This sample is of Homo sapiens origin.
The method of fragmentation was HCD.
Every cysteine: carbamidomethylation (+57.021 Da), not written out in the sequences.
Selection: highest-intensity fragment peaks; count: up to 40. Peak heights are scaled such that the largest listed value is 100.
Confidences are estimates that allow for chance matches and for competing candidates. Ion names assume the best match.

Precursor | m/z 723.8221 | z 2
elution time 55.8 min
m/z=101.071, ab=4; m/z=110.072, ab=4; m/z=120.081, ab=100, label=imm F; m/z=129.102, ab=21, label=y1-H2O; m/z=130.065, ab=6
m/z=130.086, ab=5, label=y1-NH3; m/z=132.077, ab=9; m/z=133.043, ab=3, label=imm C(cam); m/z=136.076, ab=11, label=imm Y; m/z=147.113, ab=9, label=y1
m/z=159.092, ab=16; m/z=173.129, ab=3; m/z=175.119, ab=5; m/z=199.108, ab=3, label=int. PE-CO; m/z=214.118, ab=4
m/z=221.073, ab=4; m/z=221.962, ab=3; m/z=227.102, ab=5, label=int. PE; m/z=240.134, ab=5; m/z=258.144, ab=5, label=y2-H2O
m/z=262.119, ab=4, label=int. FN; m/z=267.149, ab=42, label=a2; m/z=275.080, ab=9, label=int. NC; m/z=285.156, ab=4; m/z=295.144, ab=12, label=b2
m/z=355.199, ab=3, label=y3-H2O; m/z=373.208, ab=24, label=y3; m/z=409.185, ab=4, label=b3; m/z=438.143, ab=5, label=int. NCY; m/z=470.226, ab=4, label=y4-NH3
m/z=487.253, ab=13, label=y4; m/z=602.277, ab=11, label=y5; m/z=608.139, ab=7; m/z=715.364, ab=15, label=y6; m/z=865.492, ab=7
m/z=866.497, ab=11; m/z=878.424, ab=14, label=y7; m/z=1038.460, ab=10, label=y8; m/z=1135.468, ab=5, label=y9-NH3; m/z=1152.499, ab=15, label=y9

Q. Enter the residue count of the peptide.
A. It has 11 residues.

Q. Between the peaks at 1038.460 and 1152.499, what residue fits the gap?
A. Spacing 114.039 -> asparagine (N), residue mass 114.043.

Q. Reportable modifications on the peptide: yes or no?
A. No modification to report.

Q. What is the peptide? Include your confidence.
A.
1. FFNCYLDNPEK (99%)